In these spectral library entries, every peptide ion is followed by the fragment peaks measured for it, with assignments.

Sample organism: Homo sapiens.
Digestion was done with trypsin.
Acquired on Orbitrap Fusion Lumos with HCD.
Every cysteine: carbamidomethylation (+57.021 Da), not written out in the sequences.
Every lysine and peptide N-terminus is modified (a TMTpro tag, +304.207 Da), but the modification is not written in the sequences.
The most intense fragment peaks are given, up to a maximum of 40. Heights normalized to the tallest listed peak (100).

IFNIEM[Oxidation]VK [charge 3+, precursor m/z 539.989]
120.081(12) immonium F / 155.117(3) / 178.408(61) / 195.076(3) / 213.086(3) / 219.116(6)
230.170(5) / 259.074(10) int. EM[Oxidation]-H2O / 262.118(6) int. FN / 277.085(5) int. EM[Oxidation] / 305.214(6) tag ion / 317.216(5) y_3-CH4SO^2
340.209(4) / 349.216(3) y_3^2 / 385.230(5) / 388.287(3) / 390.169(3) int. IEM[Oxidation] / 390.304(5) a_1
396.750(4) / 418.298(35) b_1 / 444.825(3) / 450.318(3) / 451.320(74) y_1 / 452.759(3)
518.656(8) parent-CH4SO^3 / 550.388(42) y_2 / 560.374(4) / 565.367(26) b_2 / 633.426(17) y_3-CH4SO / 651.415(6) a_3
678.409(5) / 679.410(100) b_3 / 697.424(16) y_3 / 744.458(6) / 762.468(7) y_4-CH4SO / 764.500(6) a_4
792.494(21) b_4 / 808.456(3) y_4-H2O / 826.467(5) y_4 / 921.537(15) b_5
ID confidence: 99%

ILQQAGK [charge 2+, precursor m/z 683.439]
178.405(35) / 178.412(21) / 230.170(29) / 232.177(5) / 233.180(9) / 305.214(25) tag ion
388.288(8) / 390.304(25) a_1 / 418.299(68) b_1 / 451.320(33) y_1 / 531.383(45) b_2 / 562.352(7) y_3-NH3
579.379(30) y_3 / 631.446(6) a_3 / 659.442(37) b_3 / 674.927(24) parent-NH3^2 / 676.467(5) / 690.411(11) y_4-NH3
707.437(33) y_4 / 787.500(31) b_4 / 817.485(6) / 818.469(15) y_5-NH3 / 835.496(34) y_5 / 887.562(5) a_6
915.558(25) b_6 / 933.569(8) / 948.579(54) y_6 / 1061.663(18) / 1133.698(9) / 1136.705(19)
1187.711(12) / 1190.716(5) / 1191.719(8) / 1193.725(12) / 1203.742(31) / 1204.735(82)
1205.733(100) / 1208.743(69) / 1209.746(69) / 1210.750(91)
ID confidence: 99%